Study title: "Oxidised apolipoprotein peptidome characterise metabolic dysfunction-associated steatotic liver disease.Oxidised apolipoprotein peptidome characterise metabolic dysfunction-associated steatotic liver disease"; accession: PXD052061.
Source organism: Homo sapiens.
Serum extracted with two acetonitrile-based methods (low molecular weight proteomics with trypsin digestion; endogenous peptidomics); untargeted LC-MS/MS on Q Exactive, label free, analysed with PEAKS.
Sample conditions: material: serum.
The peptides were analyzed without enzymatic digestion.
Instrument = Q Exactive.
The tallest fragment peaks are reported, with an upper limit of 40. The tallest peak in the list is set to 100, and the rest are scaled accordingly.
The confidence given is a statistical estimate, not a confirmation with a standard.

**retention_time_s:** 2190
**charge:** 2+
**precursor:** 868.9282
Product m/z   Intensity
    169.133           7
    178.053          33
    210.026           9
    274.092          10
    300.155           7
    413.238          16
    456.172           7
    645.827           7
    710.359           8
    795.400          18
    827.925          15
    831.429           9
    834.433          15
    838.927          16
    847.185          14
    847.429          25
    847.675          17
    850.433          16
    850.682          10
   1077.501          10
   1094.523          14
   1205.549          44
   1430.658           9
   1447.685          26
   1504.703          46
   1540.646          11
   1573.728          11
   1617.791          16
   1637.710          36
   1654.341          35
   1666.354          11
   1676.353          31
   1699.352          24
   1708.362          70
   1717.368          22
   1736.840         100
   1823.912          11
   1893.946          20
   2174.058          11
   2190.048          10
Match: (-17.03)-QDTQEKLNHQLEGLT (90%)
Molecular formula: C73H117N21O28
Calculated monoisotopic mass: 1735.8377 Da
Mass error: +2.4 ppm
Backbone bonds with an ion: 6 of 14
Source protein: Apolipoprotein A-IV (APOA4, P06727)
Position in protein: 228-242
Protein's organism: Homo sapiens
Neutral mass: 1735.842 Da
Order not shown by the fragments: Q1-Q4, E5-H9, L11-E12
Peak identities: 456.172 -> b4; 1077.501 -> b9; 1205.549 -> b10; 1430.658 -> b12-NH3; 1447.685 -> b12; 1504.703 -> b13; 1617.791 -> b14; 1736.840 -> prec